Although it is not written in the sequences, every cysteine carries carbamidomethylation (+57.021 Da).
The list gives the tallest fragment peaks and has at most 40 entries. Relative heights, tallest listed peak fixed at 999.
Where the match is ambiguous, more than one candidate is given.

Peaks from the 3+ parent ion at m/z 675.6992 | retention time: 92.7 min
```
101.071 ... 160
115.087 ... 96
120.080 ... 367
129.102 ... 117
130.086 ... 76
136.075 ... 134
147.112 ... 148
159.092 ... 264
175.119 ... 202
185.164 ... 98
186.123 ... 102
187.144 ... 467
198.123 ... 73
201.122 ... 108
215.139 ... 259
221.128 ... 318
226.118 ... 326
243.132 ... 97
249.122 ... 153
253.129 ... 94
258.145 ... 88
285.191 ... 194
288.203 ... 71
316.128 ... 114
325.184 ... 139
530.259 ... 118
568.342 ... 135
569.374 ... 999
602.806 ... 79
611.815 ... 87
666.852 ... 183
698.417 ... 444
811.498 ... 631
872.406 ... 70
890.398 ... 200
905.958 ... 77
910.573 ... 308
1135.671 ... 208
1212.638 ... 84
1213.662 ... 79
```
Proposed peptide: TLWEMQTPQVIEPALLR - confident
Modified residues: none | Calculated mass: 2024.0765 Da | Explained intensity: 68% | Bond coverage: 9 of 16 | Precursor neutral mass: 2024.076 Da
Fragment annotation: 101.071 imm. Q; 159.092 imm. W; 175.119 y1; 187.144 a2; 198.123 int. PQ-CO; 215.139 b2; 226.118 int. PQ; 243.132 int. IE; 285.191 y5^2+; 288.203 y2; 316.128 int. WE; 325.184 int. PQV; 530.259 b4; 568.342 y10^2+; 569.374 y5; 698.417 y6; 811.498 y7; 890.398 b7; 910.573 y8; 1135.671 y10

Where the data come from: Sample source (organism): Marchantia polymorpha. Conditions of this sample: run type: fraction series; material: thallus with rhizoids; pooled conditions: Tak-1, Tak-2, Mpfer-1, Mpmri-1; extract: strong cation exchange fractionation; fraction: SCX fraction 8. The protein sample was treated with trypsin for digestion. The instrument was Q Exactive Plus, and the fragmentation method was HCD.